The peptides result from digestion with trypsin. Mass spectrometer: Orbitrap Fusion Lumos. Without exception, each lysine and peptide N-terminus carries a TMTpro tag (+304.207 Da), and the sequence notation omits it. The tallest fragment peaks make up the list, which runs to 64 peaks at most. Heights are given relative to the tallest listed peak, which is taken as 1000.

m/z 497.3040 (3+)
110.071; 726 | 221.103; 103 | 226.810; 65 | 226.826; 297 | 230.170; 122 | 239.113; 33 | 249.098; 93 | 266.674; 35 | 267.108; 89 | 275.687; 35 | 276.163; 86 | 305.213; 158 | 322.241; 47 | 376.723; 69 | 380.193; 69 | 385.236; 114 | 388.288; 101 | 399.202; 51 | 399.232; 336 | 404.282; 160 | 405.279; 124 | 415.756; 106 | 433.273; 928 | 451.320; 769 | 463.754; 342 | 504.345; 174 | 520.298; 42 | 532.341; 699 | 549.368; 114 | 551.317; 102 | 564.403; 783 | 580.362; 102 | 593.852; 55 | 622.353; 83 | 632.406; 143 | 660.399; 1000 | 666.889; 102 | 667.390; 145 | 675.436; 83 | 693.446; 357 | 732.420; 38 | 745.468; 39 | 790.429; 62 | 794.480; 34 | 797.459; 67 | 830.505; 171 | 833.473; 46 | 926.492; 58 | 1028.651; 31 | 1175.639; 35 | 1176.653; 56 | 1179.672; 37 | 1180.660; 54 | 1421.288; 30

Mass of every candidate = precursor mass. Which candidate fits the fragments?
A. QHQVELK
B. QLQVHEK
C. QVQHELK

C; QVQHELK. Count of matched b and y ions: 9 for A, 4 for B and 13 for C.

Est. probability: 0.99
Marked peaks:
660.399: b3
433.273: b1
564.403: y2
451.320: y1
110.071: imm H
532.341: b2
693.446: y3
463.754: b5^2
399.232: b4^2
504.345: a2
830.505: y4
305.213: intact tag
632.406: a3
405.279: a1
415.756: y4^2
249.098: internal HE-18
267.108: internal HE
675.436: y3-18
380.193: internal HEL
797.459: b4
926.492: b5
520.298: b6^2
239.113: internal HE-28